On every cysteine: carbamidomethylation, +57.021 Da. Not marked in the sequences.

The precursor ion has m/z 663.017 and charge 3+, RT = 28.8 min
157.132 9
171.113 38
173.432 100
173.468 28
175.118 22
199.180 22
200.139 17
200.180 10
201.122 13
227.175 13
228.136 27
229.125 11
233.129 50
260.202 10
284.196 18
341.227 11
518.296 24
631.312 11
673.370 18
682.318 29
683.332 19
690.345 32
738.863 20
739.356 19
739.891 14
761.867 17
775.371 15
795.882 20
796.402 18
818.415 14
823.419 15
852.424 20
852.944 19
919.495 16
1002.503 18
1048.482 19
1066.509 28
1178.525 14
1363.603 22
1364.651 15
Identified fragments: b2 (171.113), y6 (690.345), y12 2+ (682.318), y4 (518.296), y1 (175.118), y13 2+ (738.863), y14 2+ (795.882), y15 2+ (852.424), b3 (284.196), y8 (919.495)
Leading candidate: VALLNIGEEETKGN(deam)ELTR
Confidence: 98%
Competing matches: none
Mods: deamidation on N14
Intensity explained: 28%
Bonds covered: 9 of 17
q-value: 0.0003
Protein match: Phosphate acyltransferase (plsX, Q8RGX8)
Precursor neutral mass: 1986.029 Da

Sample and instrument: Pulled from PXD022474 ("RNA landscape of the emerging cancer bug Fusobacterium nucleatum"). Organism: Fusobacterium nucleatum subsp. nucleatum ATCC 23726. The sample: strain: ATCC 23726. The proteins had been digested by trypsin. The measurements used Orbitrap Fusion as the mass spectrometer and HCD for fragmentation.